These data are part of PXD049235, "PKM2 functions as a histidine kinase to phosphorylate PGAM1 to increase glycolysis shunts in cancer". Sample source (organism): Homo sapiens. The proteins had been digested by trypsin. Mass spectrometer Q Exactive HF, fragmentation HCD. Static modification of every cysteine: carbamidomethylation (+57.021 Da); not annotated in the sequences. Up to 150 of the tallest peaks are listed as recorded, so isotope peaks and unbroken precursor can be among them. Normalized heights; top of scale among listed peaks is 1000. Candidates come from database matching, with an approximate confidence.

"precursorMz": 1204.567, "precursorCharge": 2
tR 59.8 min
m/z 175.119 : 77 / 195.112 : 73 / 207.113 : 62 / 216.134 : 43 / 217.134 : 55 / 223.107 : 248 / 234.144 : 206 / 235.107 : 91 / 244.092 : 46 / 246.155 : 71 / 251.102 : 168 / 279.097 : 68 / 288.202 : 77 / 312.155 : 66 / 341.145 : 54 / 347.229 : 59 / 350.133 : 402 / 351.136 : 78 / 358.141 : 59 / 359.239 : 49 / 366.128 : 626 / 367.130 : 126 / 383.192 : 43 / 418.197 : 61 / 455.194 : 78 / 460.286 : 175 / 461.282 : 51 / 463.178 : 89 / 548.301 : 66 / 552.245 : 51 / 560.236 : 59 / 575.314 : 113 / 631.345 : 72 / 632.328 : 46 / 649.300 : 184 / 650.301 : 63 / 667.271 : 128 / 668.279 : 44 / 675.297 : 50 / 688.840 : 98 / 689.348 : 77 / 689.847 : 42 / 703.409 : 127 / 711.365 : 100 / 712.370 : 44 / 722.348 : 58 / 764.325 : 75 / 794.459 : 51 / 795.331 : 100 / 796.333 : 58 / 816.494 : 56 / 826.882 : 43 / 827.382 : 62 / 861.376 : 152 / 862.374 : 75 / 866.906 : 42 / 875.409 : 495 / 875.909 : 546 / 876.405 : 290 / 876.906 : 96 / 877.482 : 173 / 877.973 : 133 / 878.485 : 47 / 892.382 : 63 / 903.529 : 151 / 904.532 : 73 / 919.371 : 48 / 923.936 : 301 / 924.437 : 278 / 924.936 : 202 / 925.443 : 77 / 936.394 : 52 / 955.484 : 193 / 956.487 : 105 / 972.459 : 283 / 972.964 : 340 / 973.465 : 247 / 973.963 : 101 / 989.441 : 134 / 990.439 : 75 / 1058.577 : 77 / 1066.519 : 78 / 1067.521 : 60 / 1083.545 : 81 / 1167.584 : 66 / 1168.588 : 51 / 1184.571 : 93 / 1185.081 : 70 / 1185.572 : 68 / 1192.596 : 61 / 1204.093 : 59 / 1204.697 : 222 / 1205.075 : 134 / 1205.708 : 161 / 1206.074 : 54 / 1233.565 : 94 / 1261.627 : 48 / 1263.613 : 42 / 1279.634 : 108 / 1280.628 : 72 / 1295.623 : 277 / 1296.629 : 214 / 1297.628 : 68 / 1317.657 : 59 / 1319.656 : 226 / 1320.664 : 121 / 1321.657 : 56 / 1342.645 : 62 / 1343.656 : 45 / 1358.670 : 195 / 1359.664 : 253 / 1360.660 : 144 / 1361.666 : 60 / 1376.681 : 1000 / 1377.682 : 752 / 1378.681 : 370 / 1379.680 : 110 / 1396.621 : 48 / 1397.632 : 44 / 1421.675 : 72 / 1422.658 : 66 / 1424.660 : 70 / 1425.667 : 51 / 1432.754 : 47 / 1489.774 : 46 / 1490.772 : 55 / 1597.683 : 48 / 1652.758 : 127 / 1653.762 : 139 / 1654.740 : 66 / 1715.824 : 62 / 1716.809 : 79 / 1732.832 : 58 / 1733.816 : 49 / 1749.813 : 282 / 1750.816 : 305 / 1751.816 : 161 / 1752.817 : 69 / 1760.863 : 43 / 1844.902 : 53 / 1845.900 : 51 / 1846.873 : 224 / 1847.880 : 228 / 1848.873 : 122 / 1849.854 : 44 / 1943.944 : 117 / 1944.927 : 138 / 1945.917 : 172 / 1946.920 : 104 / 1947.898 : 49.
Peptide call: YADLTEDQ[Ammonia-loss]LPSCESLKDTIAR
Reliability: 0.75
Alternative assignments: another sequence or form (confidence 0.25)
Matched peaks:
- 175.12: y1
- 207.11: a2
- 235.11: b2
- 246.16: y2
- 350.13: b3
- 351.14: b3 M+1
- 359.24: y3
- 460.29: y4
- 575.31: y5
- 675.30: b6-H2O
- 688.84: y12^2+
- 689.35: y12^2+ M+1
- 689.85: y12^2+ M+2
- 703.41: y6
- 816.49: y7
- 903.53: y8
- 904.53: y8 M+1
- 919.37: b8
- 1192.60: y10
- 1261.63: y11-H2O
- 1279.63: y11
- 1280.63: y11 M+1
- 1358.67: y12-H2O
- 1359.66: y12-NH3
- 1360.66: y12-NH3 M+1
- 1361.67: y12-NH3 M+2
- 1376.68: y12
- 1377.68: y12 M+1
- 1378.68: y12 M+2
- 1379.68: y12 M+3
- 1489.77: y13
- 1490.77: y13 M+1
- 1715.82: y15